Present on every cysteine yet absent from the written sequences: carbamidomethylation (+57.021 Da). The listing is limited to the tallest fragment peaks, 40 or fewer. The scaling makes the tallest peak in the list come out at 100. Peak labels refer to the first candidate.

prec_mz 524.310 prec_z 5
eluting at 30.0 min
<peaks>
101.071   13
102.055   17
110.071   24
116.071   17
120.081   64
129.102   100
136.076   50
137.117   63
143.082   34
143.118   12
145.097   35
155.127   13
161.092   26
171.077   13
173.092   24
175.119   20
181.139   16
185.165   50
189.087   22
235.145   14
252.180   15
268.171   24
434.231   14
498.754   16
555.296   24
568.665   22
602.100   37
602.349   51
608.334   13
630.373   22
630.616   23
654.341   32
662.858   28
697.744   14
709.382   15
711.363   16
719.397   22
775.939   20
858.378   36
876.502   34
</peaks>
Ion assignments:
175.12 y_1
434.23 y_7^2+
498.75 y_8^2+
555.30 y_9^2+
662.86 y_11^2+
719.40 y_12^2+
775.94 y_13^2+
697.74 y_18^3+
654.34 y_11-NH3^2+
185.17 a_2
102.06 Imm-E
110.07 Imm-H
Possible peptides: {"VLGEKGKNIKIISKIENHEGVRR": 0.90}
Calculated monoisotopic mass: 2616.5188 Da
Share of listed intensity explained: 25%
Backbone bonds with an ion: 8 of 22
Protein match: Pyruvate kinase PKM (PKM, P14618)
Residues the ladder does not order: V1-K5, G6-K10, S13-K14, N17-R22

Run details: Organism of origin: Homo sapiens. Experimental condition: material: cell lysate; method: SILAC, Q Exactive; silac pair: MCF-10A vs MCF-7. Digestion of the proteins employed trypsin. MS2 fragmentation method: HCD.